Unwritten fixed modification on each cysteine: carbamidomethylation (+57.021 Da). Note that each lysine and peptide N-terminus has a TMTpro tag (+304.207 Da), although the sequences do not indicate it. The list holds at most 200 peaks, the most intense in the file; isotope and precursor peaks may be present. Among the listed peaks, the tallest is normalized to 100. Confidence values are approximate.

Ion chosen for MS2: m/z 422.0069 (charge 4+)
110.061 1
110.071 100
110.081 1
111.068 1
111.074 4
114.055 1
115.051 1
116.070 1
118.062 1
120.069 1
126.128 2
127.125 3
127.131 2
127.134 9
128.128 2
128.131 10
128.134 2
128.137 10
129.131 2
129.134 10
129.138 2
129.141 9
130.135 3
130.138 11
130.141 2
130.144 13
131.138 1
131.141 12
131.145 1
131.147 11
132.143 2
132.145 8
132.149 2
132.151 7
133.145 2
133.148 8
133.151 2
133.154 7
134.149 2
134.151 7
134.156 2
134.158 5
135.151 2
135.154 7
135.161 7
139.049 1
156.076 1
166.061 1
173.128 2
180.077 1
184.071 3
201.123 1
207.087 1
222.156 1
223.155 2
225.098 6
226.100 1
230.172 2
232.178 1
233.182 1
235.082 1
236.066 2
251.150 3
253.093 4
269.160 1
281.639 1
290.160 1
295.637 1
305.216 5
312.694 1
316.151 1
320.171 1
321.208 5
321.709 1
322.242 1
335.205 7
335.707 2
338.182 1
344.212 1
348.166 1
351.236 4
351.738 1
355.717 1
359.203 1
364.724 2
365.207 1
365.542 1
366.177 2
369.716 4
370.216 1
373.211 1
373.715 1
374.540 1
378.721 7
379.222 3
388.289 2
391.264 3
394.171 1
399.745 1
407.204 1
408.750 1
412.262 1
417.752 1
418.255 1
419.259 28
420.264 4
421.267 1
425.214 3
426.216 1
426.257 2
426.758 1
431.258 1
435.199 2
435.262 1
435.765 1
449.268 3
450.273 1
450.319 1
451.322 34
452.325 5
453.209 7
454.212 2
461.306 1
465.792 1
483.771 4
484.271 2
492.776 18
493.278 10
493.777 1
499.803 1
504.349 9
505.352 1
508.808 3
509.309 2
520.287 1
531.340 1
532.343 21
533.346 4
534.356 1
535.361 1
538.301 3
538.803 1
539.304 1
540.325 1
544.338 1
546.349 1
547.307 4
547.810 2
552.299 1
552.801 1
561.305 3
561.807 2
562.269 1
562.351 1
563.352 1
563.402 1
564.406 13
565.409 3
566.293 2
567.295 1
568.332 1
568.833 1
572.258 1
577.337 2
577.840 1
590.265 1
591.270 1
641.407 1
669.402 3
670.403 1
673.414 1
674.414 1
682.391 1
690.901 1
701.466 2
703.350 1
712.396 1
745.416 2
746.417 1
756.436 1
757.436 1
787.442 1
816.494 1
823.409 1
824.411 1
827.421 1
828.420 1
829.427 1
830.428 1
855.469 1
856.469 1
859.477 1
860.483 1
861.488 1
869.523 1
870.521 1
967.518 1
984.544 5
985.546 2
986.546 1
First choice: NIHSLDHLK
Confidence: firm
Close rivals: none
PTMs: only the fixed ones
Monoisotopic mass: 1683.9917 Da
Explained intensity: 86%
From protein: Protein CLEC16A (CLEC16A, Q2KHT3)
Protein positions: 19-27
Species: Homo sapiens
Measured neutral mass: 1683.998 Da
Order not fixed by the main ion series: none
Peak identities:
- immonium H, 110.071
- immonium H isotope, 111.074
- tag reporter, 126.128
- tag reporter, 127.125
- tag reporter, 127.131
- tag reporter, 127.134
- tag reporter, 128.128
- tag reporter, 128.131
- tag reporter, 128.134
- tag reporter, 128.137
- tag reporter, 129.131
- tag reporter, 129.134
- tag reporter, 129.138
- tag reporter, 129.141
- tag reporter, 130.135
- tag reporter, 130.138
- tag reporter, 130.141
- tag reporter, 130.144
- tag reporter, 131.138
- tag reporter, 131.141
- tag reporter, 131.145
- tag reporter, 131.147
- tag reporter, 132.143
- tag reporter, 132.145
- tag reporter, 132.149
- tag reporter, 132.151
- tag reporter, 133.145
- tag reporter, 133.148
- tag reporter, 133.151
- tag reporter, 133.154
- tag reporter, 134.149
- tag reporter, 134.151
- tag reporter, 134.156
- tag reporter, 134.158
- tag reporter, 135.151
- tag reporter, 135.154
- tag reporter, 135.161
- internal SL-CO, 173.128
- internal SL, 201.123
- internal HS-H2O, 207.087
- internal IH-CO, 223.155
- internal HS, 225.098
- internal HS isotope, 226.100
- internal IH, 251.150
- internal DH, 253.093
- cleaved tag, 305.216
- internal SLD, 316.151
- internal IHS-H2O, 320.171
- b3^2, 335.205
- b3^2 isotope, 335.707
- internal IHS, 338.182
- y3^2, 351.236
- y3^2 isotope, 351.738
- internal LDH, 366.177
- b4-H2O^2, 369.716
- b4-H2O^2 isotope, 370.216
- b7^3, 374.540
- b4^2, 378.721
- b4^2 isotope, 379.222
- a1, 391.264
- y4-H2O^2, 399.745
- y4^2, 408.750
- precursor-NH3^4, 417.752
- b1, 419.259
- b1 isotope, 420.264
- b1 2nd isotope, 421.267
- b5-H2O^2, 426.257
- b5-H2O^2 isotope, 426.758
- b5^2, 435.262
- b5^2 isotope, 435.765
- y1, 451.322
- y1 isotope, 452.325
- internal HSLD, 453.209
- internal HSLD isotope, 454.212
- b6-H2O^2, 483.771
- b6-H2O^2 isotope, 484.271
- b6^2, 492.776
- b6^2 isotope, 493.278
- b6^2 2nd isotope, 493.777
- y6-H2O^2, 499.803
- a2, 504.349
- a2 isotope, 505.352
- y6^2, 508.808
- y6^2 isotope, 509.309
- b2, 532.343
- b2 isotope, 533.346
- b7-H2O^2, 552.299
- b7-H2O^2 isotope, 552.801
- b7^2, 561.305
- b7^2 isotope, 561.807
- y2, 564.406
- y2 isotope, 565.409
- y7-H2O^2, 568.332
- y7-H2O^2 isotope, 568.833
- y7^2, 577.337
- y7^2 isotope, 577.840
- a3, 641.407
- b3, 669.402
- b3 isotope, 670.403
- y3, 701.466
- b4, 756.436
- b4 isotope, 757.436
- y4, 816.494
- b5, 869.523
- b5 isotope, 870.521
- b6-NH3, 967.518
- b6, 984.544
- b6 isotope, 985.546
- b6 2nd isotope, 986.546

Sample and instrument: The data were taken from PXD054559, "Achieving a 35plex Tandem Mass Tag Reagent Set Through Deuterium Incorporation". Sample from Homo sapiens. Experimental condition: material: cells. Digestion protease: trypsin. Fragmented by HCD.